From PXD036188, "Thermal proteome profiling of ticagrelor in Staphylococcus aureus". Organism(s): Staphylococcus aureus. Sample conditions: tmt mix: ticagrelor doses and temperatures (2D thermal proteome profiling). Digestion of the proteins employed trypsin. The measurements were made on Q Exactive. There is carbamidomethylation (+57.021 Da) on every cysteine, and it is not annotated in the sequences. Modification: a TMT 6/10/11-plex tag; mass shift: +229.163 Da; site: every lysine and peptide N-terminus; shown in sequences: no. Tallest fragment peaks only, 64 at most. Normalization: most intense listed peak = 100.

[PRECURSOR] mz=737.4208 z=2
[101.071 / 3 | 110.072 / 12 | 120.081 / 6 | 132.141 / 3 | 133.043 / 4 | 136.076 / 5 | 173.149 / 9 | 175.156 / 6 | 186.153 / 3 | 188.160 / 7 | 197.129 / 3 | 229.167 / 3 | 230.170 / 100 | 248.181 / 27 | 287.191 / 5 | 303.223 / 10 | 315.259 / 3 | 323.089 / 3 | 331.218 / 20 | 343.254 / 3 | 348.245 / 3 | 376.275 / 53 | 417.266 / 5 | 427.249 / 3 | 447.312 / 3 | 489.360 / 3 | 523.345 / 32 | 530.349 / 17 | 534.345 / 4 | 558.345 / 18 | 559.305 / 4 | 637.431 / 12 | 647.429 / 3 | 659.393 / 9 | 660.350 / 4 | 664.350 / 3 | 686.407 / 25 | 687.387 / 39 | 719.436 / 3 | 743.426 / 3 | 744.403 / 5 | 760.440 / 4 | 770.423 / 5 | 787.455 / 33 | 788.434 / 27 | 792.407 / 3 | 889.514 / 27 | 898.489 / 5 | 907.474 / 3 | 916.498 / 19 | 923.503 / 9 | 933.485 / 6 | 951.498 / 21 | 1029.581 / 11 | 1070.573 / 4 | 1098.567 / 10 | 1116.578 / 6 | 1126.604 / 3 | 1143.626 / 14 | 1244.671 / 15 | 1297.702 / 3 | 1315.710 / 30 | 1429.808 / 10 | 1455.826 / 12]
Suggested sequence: TNLETYFK (very high, 99%)
Precursor mass error: -0.7 ppm; Intensity explained: 67%; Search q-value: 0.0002; Observed mass: 1472.827 Da
Peak identities:
m/z 376.28: y1
m/z 523.35: y2
m/z 686.41: y3
m/z 787.46: y4
m/z 916.50: y5
m/z 1029.58: y6
m/z 1143.63: y7
m/z 331.22: b1
m/z 558.35: b3
m/z 687.39: b4
m/z 788.43: b5
m/z 951.50: b6
m/z 1098.57: b7
m/z 898.49: y5-18
m/z 1126.60: y7-17
m/z 427.25: b2-18
m/z 770.42: b5-18
m/z 933.49: b6-18
m/z 303.22: a1
m/z 417.27: a2
m/z 530.35: a3
m/z 659.39: a4
m/z 760.44: a5
m/z 923.50: a6
m/z 1070.57: a7
m/z 120.08: imm F
m/z 136.08: imm Y
m/z 230.17: whole tag